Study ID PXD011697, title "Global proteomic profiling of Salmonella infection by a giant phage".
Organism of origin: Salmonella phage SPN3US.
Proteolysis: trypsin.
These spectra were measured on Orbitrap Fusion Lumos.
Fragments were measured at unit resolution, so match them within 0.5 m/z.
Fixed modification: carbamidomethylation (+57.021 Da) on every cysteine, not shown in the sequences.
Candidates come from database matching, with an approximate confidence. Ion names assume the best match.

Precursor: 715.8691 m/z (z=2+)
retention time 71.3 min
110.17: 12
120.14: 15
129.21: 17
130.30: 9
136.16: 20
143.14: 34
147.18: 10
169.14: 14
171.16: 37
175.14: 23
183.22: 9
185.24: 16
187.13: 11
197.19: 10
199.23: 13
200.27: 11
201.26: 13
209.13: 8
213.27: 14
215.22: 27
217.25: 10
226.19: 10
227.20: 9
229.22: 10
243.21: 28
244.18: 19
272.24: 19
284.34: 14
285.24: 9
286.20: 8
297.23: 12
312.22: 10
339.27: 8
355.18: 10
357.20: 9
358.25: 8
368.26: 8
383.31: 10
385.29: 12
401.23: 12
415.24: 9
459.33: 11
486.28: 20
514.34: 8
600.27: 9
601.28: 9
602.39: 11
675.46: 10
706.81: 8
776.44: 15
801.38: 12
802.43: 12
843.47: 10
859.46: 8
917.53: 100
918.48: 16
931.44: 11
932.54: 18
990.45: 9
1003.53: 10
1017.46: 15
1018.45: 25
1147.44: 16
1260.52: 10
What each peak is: 917.53 y9, 243.21 b2, 215.22 a2, 175.14 y1, 486.28 a5, 272.24 y2-H2O, 918.48 y9 iso1, 120.14 immonium F, 802.43 y8-H2O, 385.29 y3-H2O, 459.33 y9 2+, 602.39 y6, 226.19 b2-NH3, 415.24 b4, 706.81 precursor-H2O 2+, 514.34 b5
Best hit: LQ[Deamidated]DGVPAFAGALDR
Match confidence: 55%
Neutral mass: 1429.724 Da